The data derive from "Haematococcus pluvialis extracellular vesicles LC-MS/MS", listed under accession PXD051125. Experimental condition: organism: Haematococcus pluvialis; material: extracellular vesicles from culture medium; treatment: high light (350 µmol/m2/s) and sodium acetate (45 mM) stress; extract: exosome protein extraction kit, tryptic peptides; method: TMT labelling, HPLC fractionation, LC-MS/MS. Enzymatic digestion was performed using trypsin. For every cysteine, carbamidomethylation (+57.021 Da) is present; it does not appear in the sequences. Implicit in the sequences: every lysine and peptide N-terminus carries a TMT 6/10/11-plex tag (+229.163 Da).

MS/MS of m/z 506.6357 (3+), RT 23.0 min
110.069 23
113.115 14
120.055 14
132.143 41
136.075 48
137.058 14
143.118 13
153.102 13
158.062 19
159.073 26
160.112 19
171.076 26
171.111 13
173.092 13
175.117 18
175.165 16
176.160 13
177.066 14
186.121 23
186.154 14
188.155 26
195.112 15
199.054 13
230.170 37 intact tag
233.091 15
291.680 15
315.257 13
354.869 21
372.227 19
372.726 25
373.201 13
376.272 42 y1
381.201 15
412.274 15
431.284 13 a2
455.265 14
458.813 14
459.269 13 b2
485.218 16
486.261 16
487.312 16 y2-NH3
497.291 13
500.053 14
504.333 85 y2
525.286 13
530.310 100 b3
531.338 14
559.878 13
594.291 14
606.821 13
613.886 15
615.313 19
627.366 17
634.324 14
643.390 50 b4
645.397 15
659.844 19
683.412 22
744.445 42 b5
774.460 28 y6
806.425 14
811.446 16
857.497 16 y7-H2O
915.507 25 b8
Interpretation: QTAITGGGVQK
Match probability: 0.98
Modifications: only the fixed ones | Calculated monoisotopic mass: 1516.8979 Da | Matched intensity: 34% | Order not fixed by the main ion series: Q1-T2